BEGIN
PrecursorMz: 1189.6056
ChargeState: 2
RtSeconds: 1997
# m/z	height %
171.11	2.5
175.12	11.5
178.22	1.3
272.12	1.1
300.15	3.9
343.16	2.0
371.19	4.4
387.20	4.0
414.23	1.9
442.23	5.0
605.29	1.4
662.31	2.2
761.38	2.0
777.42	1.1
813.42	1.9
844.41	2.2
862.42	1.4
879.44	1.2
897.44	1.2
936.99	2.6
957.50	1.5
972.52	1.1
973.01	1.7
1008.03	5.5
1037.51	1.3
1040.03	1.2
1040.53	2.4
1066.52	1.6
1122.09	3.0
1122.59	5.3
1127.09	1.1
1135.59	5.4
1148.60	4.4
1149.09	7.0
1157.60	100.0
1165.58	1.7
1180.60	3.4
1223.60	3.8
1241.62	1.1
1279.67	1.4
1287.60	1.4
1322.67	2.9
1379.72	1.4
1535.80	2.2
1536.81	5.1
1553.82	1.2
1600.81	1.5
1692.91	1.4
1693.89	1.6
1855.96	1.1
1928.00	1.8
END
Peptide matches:
  AVEAAYGVTIVSVNTM(ox)NVRPDR [highly likely, 90%]
Mods: oxidation on M16
Elemental formula: C101H168N30O34S
Theoretical neutral mass: 2377.2060 Da
Matched intensity: 71%
Backbone bonds with an ion: 10 of 21
Protein match: Large ribosomal subunit protein uL23 (rplW, A5FMZ8)
Location: 39-60
Organism: Flavobacterium johnsoniae
Precursor neutral mass: 2377.197 Da
Ion assignments: 175.12 y1 | 387.20 y3 | 1040.03 y19 2+ | 171.11 b2 | 300.15 b3 | 371.19 b4 | 442.23 b5 | 605.29 b6 | 662.31 b7 | 761.38 b8 | 862.42 b9 | 1287.60 y11-NH3 | 1553.82 y14-CH4SO | 1600.81 y14-NH3 | 1008.03 y19-CH4SO 2+ | 844.41 b9-H2O | 957.50 b10-H2O | 1928.00 b19-CH4SO | 414.23 a5 | 1157.60 precursor-CH4SO 2+ | 1180.60 precursor-H2O 2+ | 272.12 internal-EAA | 1040.53 y19 2+ 13C

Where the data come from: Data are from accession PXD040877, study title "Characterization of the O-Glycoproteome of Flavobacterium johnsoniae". Species of origin: Flavobacterium johnsoniae UW101. Sample details: strain: UW101; material: soluble fraction; extract: SDS-PAGE gel bands, trypsin digest. The digest was prepared with trypsin. What were the spectra measured on? Orbitrap Fusion Lumos.